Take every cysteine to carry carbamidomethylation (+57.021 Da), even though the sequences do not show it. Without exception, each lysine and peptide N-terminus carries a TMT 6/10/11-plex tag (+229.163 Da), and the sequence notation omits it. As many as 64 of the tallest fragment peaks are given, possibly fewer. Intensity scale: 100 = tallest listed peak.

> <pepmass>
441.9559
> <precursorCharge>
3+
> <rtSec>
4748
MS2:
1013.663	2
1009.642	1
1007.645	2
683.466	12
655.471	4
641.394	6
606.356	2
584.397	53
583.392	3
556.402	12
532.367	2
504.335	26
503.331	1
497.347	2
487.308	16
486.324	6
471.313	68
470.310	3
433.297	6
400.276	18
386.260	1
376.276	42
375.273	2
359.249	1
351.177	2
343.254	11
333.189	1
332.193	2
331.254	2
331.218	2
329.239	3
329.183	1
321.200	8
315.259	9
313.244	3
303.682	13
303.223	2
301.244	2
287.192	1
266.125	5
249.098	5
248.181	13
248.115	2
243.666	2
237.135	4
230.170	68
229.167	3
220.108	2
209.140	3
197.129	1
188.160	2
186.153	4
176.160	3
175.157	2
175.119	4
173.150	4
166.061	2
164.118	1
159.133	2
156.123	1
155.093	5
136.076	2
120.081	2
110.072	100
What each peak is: 110.072 is immonium H; 209.140 is internal VH-CO; 230.170 is tag ion; 237.135 is internal VH; 266.125 is internal HQ; 315.259 is a1; 321.200 is y3²⁺; 343.254 is b1; 359.249 is y1-NH3; 376.276 is y1; 400.276 is b2; 471.313 is b3; 486.324 is y2-H2O; 487.308 is y2-NH3; 504.335 is y2; 556.402 is a4; 584.397 is b4; 641.394 is y3; 655.471 is a5; 683.466 is b5
Plausible peptides:
1. IGALVHQK	0.99
PTMs: only the fixed ones
Chemical formula: C55[13C]8H108N14[15N]2O14
Monoisotopic mass: 1322.8440 Da
Backbone bonds with an ion: 7 of 7
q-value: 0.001
Observed mass: 1322.846 Da
Stretches of unproven order: none

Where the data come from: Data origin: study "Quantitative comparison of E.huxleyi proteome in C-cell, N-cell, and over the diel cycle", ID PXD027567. Sample origin: Emiliania huxleyi. Protein cleavage by trypsin. Fragmentation was carried out by HCD, with Q Exactive HF as the instrument.